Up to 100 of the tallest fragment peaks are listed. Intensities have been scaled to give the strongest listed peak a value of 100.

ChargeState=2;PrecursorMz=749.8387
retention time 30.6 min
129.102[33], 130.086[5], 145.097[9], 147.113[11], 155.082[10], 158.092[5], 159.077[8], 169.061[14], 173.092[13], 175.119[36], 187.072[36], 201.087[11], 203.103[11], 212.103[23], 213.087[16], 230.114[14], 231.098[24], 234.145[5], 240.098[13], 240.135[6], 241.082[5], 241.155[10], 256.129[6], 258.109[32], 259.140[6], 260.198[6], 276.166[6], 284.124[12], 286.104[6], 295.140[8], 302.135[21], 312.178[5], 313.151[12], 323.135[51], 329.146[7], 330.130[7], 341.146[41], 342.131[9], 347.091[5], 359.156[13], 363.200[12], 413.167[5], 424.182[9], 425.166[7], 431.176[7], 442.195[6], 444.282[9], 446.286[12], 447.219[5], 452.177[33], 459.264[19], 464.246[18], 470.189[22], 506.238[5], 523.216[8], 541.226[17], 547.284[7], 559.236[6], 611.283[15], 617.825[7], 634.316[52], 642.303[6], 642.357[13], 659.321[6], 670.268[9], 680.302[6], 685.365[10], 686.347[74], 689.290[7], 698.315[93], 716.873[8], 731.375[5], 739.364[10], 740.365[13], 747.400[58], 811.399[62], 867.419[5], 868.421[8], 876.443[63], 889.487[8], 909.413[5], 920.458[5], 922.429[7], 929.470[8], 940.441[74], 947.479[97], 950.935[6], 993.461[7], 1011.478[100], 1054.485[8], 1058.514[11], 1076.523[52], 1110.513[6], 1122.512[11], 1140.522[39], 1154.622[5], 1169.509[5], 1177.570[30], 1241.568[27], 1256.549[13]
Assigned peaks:
* 175.119 = y1 +R
* 276.166 = y2 +T
* 363.200 = y3 +S
* 464.246 = y4 +T
* 611.283 = y5 +M(+15.99)
* 698.315 = y6 +S
* 811.399 = y7 +I
* 940.441 = y8 +E
* 1011.478 = y9 +A
* 506.238 = y9++
* 1140.522 = y10 +E
* 1241.568 = y11 +T
* 187.072 = b2 +EG
* 258.109 = b3 +A
* 359.156 = b4 +T
* 559.236 = b6 +EA
* 158.092 = y1-NH3
* 259.140 = y2-NH3
* 447.219 = y4-NH3
* 547.284 = y5-CH4SO
* 634.316 = y6-CH4SO
* 680.302 = y6-H2O
* 747.400 = y7-CH4SO
* 876.443 = y8-CH4SO
* 922.429 = y8-H2O
* 947.479 = y9-CH4SO
* 993.461 = y9-H2O
* 1076.523 = y10-CH4SO
* 1122.512 = y10-H2O
* 1177.570 = y11-CH4SO
* 169.061 = b2-H2O
* 240.098 = b3-H2O
* 341.146 = b4-H2O
* 470.189 = b5-H2O
* 541.226 = b6-H2O
* 670.268 = b7-H2O
* 159.077 = a2
* 230.114 = a3
* 145.097 = int AT-CO
* 155.082 = int AT-H2O
* 173.092 = int AT
* 201.087 = int EA
* 203.103 = int TE-CO
* 213.087 = int TE-H2O
* 231.098 = int TE
* 284.124 = int ATE-H2O
* 302.135 = int ATE
* 330.130 = int EAE
* 431.176 = int TEAE
Proposed peptides:
1. EGATEAEISM(+15.99)TSTR [99%]
Molecular formula: C58H99N17O27S | Mass error: +0.8 ppm | Cleavages seen: 12 of 13 | Protein match: Protein AMBP (AMBP, P02760) | Position in protein: 72-85 | Organism: Homo sapiens | Measured neutral mass: 1497.663 Da | Order not fixed by the main ion series: E1-G2

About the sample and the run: The sample derives from Homo sapiens. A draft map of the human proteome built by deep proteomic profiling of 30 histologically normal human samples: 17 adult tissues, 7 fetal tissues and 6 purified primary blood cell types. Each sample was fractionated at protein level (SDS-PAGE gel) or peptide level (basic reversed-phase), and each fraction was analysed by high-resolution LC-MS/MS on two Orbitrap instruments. MS2 fragmentation method: HCD.